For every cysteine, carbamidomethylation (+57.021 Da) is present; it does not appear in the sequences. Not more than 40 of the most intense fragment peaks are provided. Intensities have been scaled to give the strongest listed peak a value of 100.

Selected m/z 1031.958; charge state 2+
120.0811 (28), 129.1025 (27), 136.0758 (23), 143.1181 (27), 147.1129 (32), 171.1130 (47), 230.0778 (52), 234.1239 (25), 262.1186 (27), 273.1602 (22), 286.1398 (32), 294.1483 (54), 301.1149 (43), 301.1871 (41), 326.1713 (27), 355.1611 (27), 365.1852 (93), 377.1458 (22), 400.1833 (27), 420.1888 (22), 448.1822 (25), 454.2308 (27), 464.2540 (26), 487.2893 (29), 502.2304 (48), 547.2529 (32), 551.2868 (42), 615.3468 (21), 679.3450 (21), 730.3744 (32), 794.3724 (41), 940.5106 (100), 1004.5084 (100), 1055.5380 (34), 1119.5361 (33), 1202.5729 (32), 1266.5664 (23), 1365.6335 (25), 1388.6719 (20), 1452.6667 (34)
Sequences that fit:
* VADNFSYM(ox)DPIDQSVAM(ox)K 0.99
Modifications: oxidation on M8 and oxidation on M17; Chemical formula: C88H135N21O32S2; Calculated mass: 2061.9023 Da; Share of listed intensity explained: 90%; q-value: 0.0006; Stretches of unproven order: V1-A2, S6-Y7, P10-I11
Fragment assignments: imm. F = 120.0811; y1-H2O = 129.1025; imm. Y = 136.0758; a2 = 143.1181; y1 = 147.1129; b2 = 171.1130; int DN = 230.0778; int NF-CO = 234.1239; int NF = 262.1186; b3 = 286.1398; y2 = 294.1483; int ADN = 301.1149; y3-CH4SO = 301.1871; int DPI = 326.1713; y3 = 365.1852; int DNF = 377.1458; b4 = 400.1833; int ADNF = 448.1822; int PIDQ = 454.2308; y4 = 464.2540; y5-CH4SO = 487.2893; b5 = 547.2529; y5 = 551.2868; y6-CH4SO = 615.3468; y6 = 679.3450; y7-CH4SO = 730.3744; y7 = 794.3724; y9-CH4SO = 940.5106; y9 = 1004.5084; y10-CH4SO = 1055.5380; y10 = 1119.5361; y11-CH4SO = 1202.5729; y11 = 1266.5664; y12-CH4SO = 1365.6335; y13-CH4SO = 1452.6667

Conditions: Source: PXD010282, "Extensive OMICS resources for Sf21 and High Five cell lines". Species in the dataset: Spodoptera frugiperda and Trichoplusia ni. Conditions of this sample: strain: Sf21; material: cells; extract: tryptic peptides, high pH reversed-phase prefractionated; method: MaxQuant Andromeda peak list, HCD FTMS. Digested with trypsin. The software merged each recognised isotope cluster into one peak at charge 1.